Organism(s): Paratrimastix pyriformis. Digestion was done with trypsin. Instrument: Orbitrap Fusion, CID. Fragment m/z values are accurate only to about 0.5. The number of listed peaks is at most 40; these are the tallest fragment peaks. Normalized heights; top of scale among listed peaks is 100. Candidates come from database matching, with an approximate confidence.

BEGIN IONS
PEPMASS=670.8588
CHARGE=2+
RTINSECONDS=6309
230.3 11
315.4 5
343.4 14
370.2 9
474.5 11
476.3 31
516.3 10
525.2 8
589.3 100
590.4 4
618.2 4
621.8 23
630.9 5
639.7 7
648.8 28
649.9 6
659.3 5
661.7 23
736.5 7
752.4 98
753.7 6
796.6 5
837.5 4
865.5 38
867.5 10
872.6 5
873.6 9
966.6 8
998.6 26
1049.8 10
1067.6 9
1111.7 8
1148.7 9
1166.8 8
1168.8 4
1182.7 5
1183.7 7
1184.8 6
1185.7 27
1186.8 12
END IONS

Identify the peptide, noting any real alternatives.
#1 [TMT6plex]-LMDFETTVR, probability 99%

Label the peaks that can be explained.
315.4 a1+, 343.4 b1+, 474.5 b2+, 476.3 y4+, 589.3 b3+, 590.4 b3+ M+1, 661.7 p-H2O++, 736.5 b4+, 752.4 y6+, 837.5 a5+, 865.5 b5+, 867.5 y7+, 966.6 b6+, 998.6 y8+, 1049.8 b7-H2O+, 1067.6 b7+, 1148.7 b8-H2O+, 1166.8 b8+

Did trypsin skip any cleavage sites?
It has none.